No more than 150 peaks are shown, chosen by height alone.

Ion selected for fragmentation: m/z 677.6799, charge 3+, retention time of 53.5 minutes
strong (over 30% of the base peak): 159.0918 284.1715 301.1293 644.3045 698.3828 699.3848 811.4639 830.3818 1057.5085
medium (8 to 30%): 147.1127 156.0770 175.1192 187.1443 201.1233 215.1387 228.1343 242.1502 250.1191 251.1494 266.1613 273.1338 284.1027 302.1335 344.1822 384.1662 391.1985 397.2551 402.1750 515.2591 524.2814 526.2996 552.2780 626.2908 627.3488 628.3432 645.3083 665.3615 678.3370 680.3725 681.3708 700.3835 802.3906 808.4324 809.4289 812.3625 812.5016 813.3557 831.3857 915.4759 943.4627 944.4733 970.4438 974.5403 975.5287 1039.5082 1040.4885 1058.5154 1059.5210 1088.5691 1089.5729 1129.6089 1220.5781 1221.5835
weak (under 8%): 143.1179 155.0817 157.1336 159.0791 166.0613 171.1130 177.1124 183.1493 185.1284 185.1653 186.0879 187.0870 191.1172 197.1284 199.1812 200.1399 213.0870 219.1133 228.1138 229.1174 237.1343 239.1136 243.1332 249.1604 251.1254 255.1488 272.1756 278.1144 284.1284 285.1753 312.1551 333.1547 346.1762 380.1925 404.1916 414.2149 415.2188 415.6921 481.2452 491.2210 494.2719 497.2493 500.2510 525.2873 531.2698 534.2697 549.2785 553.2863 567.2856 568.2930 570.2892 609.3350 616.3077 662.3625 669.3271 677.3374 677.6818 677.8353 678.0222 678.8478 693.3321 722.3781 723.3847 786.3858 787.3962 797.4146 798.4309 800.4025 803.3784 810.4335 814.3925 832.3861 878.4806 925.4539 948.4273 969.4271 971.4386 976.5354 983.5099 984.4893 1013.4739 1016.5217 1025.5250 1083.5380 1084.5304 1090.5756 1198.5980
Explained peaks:
ion	m/z
y1 +K	147.11
y2 +H	284.17
y3 +L	397.26
y4 +E	526.30
y5 +T	627.35
y6 +A	698.38
y7 +I	811.46
y8 +Y	974.54
y9 +N	1088.57
b2 +YH	301.13
b3 +T	402.18
b4 +L	515.26
b5 +E	644.30
b6 +W	830.38
b6++	415.69
b7 +L	943.46
b8 +N	1057.51
b9 +Y	1220.58
y2-H2O	266.16
y5-H2O	609.34
y6-H2O	680.37
b3-H2O	384.17
b4-H2O	497.25
b5-H2O	626.29
b6-H2O	812.36
b7-H2O	925.45
b8-H2O	1039.51
b8-NH3	1040.49
a2	273.13
a5	616.31
a6	802.39
a7	915.48
prec+++	677.68
int(IA-CO)	157.13
int(IA)	185.13
int(TL-CO)	187.14
int(TL-H2O)	197.13
int(LN-CO)	200.14
int(TL)	215.14
int(LN)	228.13
int(HT)	239.11
int(LE)	243.13
int(NY-CO)	250.12
int(LH)	251.15
int(NY)	278.11
int(ATE)	302.13
int(TLE)	344.18
int(ELH)	380.19
int(LNY)	391.20
int(WLN)	414.21
int(IATE)	415.22
imm W	159.09
int(NY-CO) 13C	251.13
y2 13C	285.18
b5 13C	645.31
prec+++ 13C	678.02
y6-H2O 13C	681.37
y6 13C	699.38
y6 13C2	700.38
b6 13C	831.39
b6 13C2	832.39
b7 13C	944.47
b8 13C	1058.52
b8 13C2	1059.52
y9 13C	1089.57
y9 13C2	1090.58
b9 13C	1221.58
Top hit: YHTLEWLNYIATELHK
Confidence in the match: secure
Elemental formula: C96H139N23O26
Monoisotopic mass: 2030.0262 Da
Precursor error: -4.1 ppm
Backbone bonds with an ion: 14 of 15
Neutral mass: 2030.018 Da
Order taken from the database: Y1-H2

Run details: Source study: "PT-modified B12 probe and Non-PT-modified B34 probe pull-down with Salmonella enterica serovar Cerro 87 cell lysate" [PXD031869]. The sample is from Salmonella enterica subsp. enterica serovar Cerro. Pull-down of proteins from Salmonella enterica serovar Cerro 87 lysate using biotinylated DNA probes with or without phosphorothioate (PT) modification. The design compares proteins bound to the PT-modified probe (B12) with those bound to the non-PT probe (B34), which has the same sequence. Recorded for this sample: strain: Cerro 87; material: cell lysate pull-down; medium: LB; treatment: PT-modified DNA probe B12 pull-down. Peptides were generated by digestion with trypsin. MS/MS acquired on Q Exactive.